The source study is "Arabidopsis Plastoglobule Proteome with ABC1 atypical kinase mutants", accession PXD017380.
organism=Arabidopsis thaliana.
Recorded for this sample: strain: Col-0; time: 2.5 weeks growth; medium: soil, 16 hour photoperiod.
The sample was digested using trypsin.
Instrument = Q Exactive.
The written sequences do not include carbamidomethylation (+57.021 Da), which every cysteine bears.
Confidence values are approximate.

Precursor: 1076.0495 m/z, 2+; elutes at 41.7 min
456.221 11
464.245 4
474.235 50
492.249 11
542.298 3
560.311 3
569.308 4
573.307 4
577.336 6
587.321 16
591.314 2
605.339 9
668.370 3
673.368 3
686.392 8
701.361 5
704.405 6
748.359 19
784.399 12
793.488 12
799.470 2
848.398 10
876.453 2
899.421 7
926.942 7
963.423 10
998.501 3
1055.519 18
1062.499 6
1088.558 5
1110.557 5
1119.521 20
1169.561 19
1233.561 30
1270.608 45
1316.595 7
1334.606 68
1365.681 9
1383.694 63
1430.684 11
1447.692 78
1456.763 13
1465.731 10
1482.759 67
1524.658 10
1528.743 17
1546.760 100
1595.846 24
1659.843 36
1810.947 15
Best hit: SFGSLIVLTNGVDM(ox)NLPSDR
Reliability: very high, 99%
Could also be: none
Formula: C92H151N25O32S | Calculated monoisotopic mass: 2150.0678 Da | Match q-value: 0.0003 | Order not fixed by the main ion series: S1-L5, P17-R20
Explained peaks: y4 (474.235); y5 +L (587.321); y6 +N (701.361); y7 +M(ox) (848.398); y8 +D (963.423); y9 +V (1062.499); y10 +G (1119.521); y11 +N (1233.561); y12 +T (1334.606); y13 +L (1447.692); y14 +V (1546.760); y15 +I (1659.843); b5 (492.249); b6 +I (605.339); b7 +V (704.405); y4-H2O (456.221); y5-H2O (569.308); y7-CH4SO (784.399); y9-CH4SO (998.501); y10-CH4SO (1055.519); y11-CH4SO (1169.561); y12-CH4SO (1270.608); y12-H2O (1316.595); y13-CH4SO (1383.694); y13-NH3 (1430.684); y14-CH4SO (1482.759); y14-H2O (1528.743); y15-CH4SO (1595.846); b7-H2O (686.392); b8-H2O (799.470); a6 (577.336)